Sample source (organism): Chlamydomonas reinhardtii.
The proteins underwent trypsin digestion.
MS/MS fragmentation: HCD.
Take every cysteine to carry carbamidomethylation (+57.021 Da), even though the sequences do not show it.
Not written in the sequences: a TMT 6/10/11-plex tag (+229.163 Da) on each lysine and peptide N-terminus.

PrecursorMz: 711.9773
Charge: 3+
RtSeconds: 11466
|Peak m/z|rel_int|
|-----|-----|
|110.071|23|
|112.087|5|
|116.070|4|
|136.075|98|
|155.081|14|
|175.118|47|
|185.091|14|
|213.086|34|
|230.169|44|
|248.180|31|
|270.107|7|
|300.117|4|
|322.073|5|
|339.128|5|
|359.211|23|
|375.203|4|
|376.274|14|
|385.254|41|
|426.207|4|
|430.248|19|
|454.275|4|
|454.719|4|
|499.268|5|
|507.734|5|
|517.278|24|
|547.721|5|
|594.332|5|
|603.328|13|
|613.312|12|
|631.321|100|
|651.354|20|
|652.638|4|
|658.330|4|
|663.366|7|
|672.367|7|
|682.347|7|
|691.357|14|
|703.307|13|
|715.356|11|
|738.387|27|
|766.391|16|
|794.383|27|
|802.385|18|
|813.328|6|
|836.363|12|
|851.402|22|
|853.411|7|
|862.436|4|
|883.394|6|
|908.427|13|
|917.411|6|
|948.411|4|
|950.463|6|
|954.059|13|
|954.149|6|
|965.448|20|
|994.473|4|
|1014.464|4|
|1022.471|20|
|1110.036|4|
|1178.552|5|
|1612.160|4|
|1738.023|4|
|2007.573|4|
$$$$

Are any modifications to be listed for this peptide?
Yes - oxidation on M15 and phosphorylation on S16.

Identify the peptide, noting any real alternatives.
EASNYGGGGPDSGGM[Oxidation]S[Phospho]PLR (confidence 0.99)

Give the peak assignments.
- y1, 175.118
- y3, 385.254
- y7, 813.328
- b1, 359.211
- b2, 430.248
- b3, 517.278
- b4, 631.321
- b5, 794.383
- b6, 851.402
- b7, 908.427
- b8, 965.448
- b9, 1022.471
- y4-H3PO4, 454.275
- y6-H3PO4, 658.330
- y7-H3PO4, 715.356
- y8-H3PO4, 802.385
- y8-CH4SO, 836.363
- y9-H3PO4, 917.411
- y10-H3PO4, 1014.464
- y10-H3PO4(2+), 507.734
- y10-H2O(2+), 547.721
- y15-H3PO4(2+), 703.307
- b3-H2O, 499.268
- b4-H2O, 613.312
- a4, 603.328
- a5, 766.391
- a9, 994.473
- internal-GP, 155.081
- internal-PD-CO, 185.091
- internal-PD, 213.086
- internal-GPD, 270.107
- internal-PDS, 300.117
- immonium R-NH3, 112.087
- immonium Y, 136.075
- whole tag, 230.169